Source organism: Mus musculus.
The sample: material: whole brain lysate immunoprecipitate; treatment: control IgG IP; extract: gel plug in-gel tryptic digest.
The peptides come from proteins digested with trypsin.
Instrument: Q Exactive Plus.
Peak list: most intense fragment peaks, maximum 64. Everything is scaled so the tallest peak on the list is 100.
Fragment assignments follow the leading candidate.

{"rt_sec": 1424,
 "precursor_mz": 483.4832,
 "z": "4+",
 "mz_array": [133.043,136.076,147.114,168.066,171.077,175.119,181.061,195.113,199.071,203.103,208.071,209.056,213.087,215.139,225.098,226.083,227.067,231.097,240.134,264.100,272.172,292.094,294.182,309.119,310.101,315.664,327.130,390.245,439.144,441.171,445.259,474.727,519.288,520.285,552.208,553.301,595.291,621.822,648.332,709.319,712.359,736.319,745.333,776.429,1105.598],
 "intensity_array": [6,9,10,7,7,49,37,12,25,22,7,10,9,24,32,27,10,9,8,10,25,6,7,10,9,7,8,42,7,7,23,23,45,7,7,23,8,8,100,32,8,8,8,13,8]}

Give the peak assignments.
y5 648.332; y1 175.119; y4 519.288; y3 390.245; internal SH 225.098; b2-H2O 226.083; y7^2 445.259; y9^2 553.301; internal TE-CO 203.103; y6 776.429; b2-NH3 227.067; internal TE 231.097; internal TE-H2O 213.087; b3-H2O 327.130; y10^2 621.822; y9 1105.598; y5-H2O^2 315.664; internal SHSE 441.171

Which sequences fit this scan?
#1 ENTEQSHSEIKEESKR: almost certain, 99%

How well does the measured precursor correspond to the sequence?
Error +0.5 ppm vs. calculated m/z 483.4830.